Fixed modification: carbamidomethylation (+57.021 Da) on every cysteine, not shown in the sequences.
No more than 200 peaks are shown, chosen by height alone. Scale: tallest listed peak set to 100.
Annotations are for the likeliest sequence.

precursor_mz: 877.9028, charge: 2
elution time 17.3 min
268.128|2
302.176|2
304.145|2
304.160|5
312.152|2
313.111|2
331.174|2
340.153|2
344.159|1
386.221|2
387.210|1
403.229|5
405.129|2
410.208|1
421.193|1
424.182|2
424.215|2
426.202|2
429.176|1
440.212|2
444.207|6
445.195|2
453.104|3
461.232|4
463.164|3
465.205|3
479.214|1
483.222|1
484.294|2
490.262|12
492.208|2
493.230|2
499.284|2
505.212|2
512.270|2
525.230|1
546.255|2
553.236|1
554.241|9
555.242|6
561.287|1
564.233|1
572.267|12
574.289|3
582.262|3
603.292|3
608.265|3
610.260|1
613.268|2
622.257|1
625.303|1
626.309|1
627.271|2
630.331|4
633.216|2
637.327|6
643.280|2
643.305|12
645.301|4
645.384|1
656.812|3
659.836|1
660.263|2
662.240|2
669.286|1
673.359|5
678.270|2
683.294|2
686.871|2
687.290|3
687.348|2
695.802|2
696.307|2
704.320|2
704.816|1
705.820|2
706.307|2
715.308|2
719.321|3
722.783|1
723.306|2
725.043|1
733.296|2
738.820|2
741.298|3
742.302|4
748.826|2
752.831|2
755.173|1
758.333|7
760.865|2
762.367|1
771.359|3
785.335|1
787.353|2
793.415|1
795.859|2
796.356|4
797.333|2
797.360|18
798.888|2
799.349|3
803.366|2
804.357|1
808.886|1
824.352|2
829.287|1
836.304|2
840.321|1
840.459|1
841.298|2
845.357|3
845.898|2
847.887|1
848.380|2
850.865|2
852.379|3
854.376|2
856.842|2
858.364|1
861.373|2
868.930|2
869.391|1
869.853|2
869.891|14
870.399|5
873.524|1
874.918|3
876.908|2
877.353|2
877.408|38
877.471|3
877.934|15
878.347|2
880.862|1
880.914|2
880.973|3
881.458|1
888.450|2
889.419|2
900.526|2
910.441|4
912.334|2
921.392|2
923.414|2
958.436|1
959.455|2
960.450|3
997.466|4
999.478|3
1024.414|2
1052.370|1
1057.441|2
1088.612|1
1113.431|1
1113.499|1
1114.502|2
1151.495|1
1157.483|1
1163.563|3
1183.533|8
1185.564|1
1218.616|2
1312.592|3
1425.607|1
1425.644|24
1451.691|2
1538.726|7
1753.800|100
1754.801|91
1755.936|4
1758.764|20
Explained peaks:
302.176 → a3
304.160 → y2
312.152 → b3-H2O
403.229 → y3
426.202 → b4-H2O
444.207 → b4
490.262 → y4
572.267 → b5
637.327 → y5
643.305 → b6
704.320 → y12-H2O^2+
704.816 → y12-H2O^2+ iso1
741.298 → b7-NH3
758.333 → b7
760.865 → y13-H2O^2+
797.360 → y6
845.357 → b8
869.391 → p-NH3^2+
910.441 → y7
958.436 → b9
997.466 → y8
1183.533 → y10
1425.644 → y12
1538.726 → y13
1754.801 → p
Proposed sequence: DTINQADSLCFSVER, probability 0.99
Molecular formula: C72H115N21O28S
Theoretical neutral mass: 1753.7941 Da
Precursor error: -1.7 ppm
Bond coverage: 12 of 14
Species: Akkermansia muciniphila
Neutral mass: 1753.791 Da
Stretches of unproven order: D1-T2, E14-R15

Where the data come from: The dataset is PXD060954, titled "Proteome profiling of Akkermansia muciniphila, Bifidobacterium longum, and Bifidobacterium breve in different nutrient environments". The origin of the sample is Akkermansia muciniphila ATCC BAA-835. The sample: strain: ATCC BAA-835; treatment: monoculture; medium: BHI base medium; material: cell pellet; time: 24 h. Protease: trypsin. The mass spectrometer used for acquisition was timsTOF Pro.